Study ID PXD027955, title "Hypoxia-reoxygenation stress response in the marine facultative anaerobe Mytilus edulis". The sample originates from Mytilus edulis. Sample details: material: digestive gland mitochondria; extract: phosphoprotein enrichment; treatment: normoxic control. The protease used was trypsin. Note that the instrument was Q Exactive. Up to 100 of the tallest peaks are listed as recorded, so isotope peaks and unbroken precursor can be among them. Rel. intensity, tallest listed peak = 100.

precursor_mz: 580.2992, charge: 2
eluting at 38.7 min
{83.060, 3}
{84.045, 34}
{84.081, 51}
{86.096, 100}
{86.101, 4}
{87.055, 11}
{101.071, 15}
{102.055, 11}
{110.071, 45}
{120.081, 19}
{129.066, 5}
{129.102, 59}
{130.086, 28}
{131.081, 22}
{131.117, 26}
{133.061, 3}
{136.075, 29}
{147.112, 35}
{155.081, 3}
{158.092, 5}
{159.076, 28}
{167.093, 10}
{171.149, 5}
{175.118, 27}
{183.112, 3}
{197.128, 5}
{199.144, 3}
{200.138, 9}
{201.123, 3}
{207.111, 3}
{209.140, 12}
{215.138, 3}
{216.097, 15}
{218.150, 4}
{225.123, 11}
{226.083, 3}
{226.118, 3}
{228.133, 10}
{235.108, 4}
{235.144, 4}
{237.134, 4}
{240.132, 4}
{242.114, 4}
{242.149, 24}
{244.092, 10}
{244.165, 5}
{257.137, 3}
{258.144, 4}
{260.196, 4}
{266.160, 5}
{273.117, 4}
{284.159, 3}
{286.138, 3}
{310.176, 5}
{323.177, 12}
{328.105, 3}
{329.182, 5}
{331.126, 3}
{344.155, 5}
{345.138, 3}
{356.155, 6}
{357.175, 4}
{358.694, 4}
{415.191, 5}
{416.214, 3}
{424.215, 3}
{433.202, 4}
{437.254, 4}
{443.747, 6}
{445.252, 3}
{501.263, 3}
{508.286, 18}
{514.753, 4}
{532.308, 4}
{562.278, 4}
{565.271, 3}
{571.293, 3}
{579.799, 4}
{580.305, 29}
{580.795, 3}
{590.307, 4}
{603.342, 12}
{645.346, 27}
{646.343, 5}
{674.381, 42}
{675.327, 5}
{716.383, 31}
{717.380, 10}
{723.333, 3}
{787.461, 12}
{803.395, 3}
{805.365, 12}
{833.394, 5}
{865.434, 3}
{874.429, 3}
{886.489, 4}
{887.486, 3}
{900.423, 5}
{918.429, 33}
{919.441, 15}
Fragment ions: 86.096 -> imm(L/I) | 110.071 -> imm(H) | 131.081 -> a2 | 136.075 -> imm(Y) | 158.092 -> y1-NH3 | 159.076 -> b2 | 175.118 -> y1 | 242.149 -> int GLA | 286.138 -> int DGL | 323.177 -> y5²⁺ | 331.126 -> b4 | 357.175 -> int DGLA | 358.694 -> y6²⁺ | 437.254 -> y3 | 443.747 -> y8²⁺ | 501.263 -> y9²⁺ | 508.286 -> y4 | 571.293 -> p-H2O²⁺ | 645.346 -> y5 | 716.383 -> y6 | 717.380 -> y6 isotope | 723.333 -> b8 | 886.489 -> y8 | 887.486 -> y8 isotope
Ranked matches:
1. TGDGLAHAYVR (0.99)
Elemental formula: C50H78N16O16 | Matched intensity: 37% | Backbone bonds with an ion: 8 of 10 | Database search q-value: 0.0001 | Neutral mass: 1158.584 Da | Order not shown by the fragments: T1-G2, Y9-V10